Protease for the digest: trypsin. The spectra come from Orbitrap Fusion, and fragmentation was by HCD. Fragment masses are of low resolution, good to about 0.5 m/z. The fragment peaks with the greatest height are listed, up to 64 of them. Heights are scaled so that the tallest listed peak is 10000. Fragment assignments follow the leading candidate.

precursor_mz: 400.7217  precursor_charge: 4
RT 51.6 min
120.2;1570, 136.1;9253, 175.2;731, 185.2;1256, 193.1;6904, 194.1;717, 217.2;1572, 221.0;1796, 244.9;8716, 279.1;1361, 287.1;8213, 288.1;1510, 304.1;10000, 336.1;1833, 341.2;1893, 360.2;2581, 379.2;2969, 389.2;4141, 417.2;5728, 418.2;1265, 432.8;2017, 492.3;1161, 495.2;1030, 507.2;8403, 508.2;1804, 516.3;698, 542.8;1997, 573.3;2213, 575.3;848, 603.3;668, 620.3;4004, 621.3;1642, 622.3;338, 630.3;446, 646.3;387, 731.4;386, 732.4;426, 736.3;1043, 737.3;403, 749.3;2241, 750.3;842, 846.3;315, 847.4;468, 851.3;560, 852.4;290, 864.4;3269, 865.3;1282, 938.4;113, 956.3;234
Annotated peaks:
ion	m/z
y3 +GRK	360.2
y4 +F	507.2
y5 +I	620.3
y6 +E	749.3
y7 +D	864.4
y7²⁺	432.8
y9²⁺ +GY	542.8
b2 +FR	304.1
b3 +I	417.2
b4 +V	516.3
b5 +G	573.3
b6 +Y	736.3
b7 +D	851.3
y5-NH3	603.3
y6-H2O	731.4
y6-NH3	732.4
y7-H2O	846.3
y7-NH3	847.4
a3	389.2
b5²⁺ or b2-NH3	287.1
Imm-Y	136.1
b3 iso1	418.2
y4 iso1	508.2
y5 iso1	621.3
b6 iso1	737.3
y6 iso1	750.3
b7 iso1	852.4
y7 iso1	865.3
Proposed peptide: FRIVGYDEIFGRK
Assignment confidence: 0.99
Could also be: none
Modified residues: none
Calculated mass: 1598.8569 Da
Explained intensity: 67%
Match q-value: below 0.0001
Precursor neutral mass: 1598.858 Da
Order not shown by the fragments: F1-R2, G11-K13